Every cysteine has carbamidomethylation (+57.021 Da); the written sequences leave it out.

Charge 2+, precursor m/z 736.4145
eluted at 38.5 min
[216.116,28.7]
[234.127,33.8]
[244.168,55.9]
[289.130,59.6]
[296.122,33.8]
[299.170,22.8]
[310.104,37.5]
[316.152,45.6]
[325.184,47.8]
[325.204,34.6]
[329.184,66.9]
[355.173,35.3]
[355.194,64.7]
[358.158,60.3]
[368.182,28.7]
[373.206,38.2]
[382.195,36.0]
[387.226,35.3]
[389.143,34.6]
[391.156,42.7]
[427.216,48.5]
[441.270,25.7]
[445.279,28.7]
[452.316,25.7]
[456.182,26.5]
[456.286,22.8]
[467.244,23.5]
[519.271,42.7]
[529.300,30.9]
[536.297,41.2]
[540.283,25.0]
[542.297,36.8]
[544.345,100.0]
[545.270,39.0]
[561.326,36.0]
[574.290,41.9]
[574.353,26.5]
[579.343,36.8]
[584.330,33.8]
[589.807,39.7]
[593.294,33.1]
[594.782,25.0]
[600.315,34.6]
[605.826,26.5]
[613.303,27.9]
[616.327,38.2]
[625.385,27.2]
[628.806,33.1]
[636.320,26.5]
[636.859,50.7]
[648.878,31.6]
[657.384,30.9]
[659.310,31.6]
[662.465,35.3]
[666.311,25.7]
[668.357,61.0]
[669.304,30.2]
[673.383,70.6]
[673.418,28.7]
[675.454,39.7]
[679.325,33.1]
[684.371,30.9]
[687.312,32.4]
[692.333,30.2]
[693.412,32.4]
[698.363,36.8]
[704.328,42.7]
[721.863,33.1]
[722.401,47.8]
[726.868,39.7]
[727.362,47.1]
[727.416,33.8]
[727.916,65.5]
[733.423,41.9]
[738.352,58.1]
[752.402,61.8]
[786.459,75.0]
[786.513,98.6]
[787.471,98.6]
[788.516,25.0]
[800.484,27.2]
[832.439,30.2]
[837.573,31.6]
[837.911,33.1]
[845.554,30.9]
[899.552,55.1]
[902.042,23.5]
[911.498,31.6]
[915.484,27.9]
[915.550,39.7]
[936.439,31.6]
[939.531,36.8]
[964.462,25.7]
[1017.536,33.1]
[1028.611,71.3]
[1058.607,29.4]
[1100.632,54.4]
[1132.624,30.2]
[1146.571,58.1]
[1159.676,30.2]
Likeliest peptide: TGLTAEIIEVQGIK (probable)
Monoisotopic mass: 1470.8294 Da | Error: -10.1 ppm | Backbone bonds with an ion: 8 of 13 | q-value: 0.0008 | Neutral mass: 1470.814 Da | Order not shown by the fragments: T1-G2, L3-T4, Q11-K14
Annotation:
m/z 244.168: a3
m/z 299.170: int(QGI)
m/z 355.194: b4-H2O
m/z 373.206: b4
m/z 441.270: y8-H2O++
m/z 445.279: y4
m/z 544.345: y5
m/z 648.878: y12-NH3++
m/z 657.384: y12++
m/z 668.357: b7-H2O
m/z 673.383: y6
m/z 727.416: prec-H2O++
m/z 727.916: prec-NH3++
m/z 786.459: y7
m/z 899.552: y8
m/z 1028.611: y9

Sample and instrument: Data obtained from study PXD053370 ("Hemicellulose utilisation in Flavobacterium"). Sampled organism(s): Flavobacterium sp. F52. Sample conditions: strain: DSM2064 (UW101); material: whole cells; medium: minimal A medium with xyloglucan. The proteins underwent trypsin digestion. Acquisition instrument: Orbitrap Fusion.